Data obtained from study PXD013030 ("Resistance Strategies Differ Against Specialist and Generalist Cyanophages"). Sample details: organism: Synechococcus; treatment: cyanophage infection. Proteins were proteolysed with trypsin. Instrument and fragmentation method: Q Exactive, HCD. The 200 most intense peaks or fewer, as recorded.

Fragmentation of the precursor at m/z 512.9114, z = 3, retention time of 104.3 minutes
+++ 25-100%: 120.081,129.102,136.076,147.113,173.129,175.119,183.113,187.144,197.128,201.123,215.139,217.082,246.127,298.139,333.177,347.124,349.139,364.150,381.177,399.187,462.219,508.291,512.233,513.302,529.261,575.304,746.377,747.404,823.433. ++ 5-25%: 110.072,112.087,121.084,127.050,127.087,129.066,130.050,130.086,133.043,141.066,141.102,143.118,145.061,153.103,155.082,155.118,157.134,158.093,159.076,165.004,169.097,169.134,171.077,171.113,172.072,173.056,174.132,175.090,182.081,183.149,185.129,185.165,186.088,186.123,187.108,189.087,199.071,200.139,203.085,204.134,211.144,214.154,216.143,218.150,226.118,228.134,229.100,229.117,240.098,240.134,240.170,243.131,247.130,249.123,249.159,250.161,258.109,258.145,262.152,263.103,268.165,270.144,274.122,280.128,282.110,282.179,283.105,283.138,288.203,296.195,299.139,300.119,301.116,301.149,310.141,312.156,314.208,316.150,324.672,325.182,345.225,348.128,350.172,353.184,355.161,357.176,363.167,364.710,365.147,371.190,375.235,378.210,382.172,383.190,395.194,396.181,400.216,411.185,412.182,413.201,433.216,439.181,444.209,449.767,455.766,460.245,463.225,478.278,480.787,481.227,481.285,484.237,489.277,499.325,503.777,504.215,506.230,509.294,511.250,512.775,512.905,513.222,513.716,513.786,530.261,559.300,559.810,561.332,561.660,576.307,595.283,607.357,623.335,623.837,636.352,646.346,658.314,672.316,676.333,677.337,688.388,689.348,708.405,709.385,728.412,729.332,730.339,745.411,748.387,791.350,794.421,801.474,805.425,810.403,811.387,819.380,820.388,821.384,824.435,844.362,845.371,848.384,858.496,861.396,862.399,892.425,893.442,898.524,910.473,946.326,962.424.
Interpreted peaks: 147.113 is y1 +K, 333.177 is y3 +GE, 462.219 is y4 +E, 575.304 is y5 +L, 689.348 is y6 +N, 746.377 is y7 +G, 861.396 is y8 +D, 173.056 is b2 +N[Deamidated]G, 301.149 is b3 +K, 400.216 is b4 +V, 529.261 is b5 +E, 676.333 is b6 +F, 791.350 is b7 +D, 396.181 is b7^2, 848.384 is b8 +G, 962.424 is b9 +N, 129.102 is y1-18, 130.086 is y1-17, 258.145 is y2-18, 316.150 is y3-17, 444.209 is y4-18, 672.316 is y6-17, 729.332 is y7-17, 844.362 is y8-17, 283.138 is b3-18, 383.190 is b4-17, 511.250 is b5-18, 658.314 is b6-18, 145.061 is a2, 820.388 is a8, 357.176 is int. NLE, 120.081 is imm(F), 121.084 is imm(F) isotope, 463.225 is y4 isotope, 530.261 is b5 isotope, 576.307 is y5 isotope, 677.337 is b6 isotope, 730.339 is y7-17 isotope, 845.371 is y8-17 isotope, 862.399 is y8 isotope
Suggested sequence: N[Deamidated]GKVEFDGNLEGEK [very likely]
Modifications: deamidation on N1
Calculated mass: 1535.7104 Da
Precursor error: +1.3 ppm
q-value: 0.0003
Residues the ladder does not order: N1-G2, G12-E13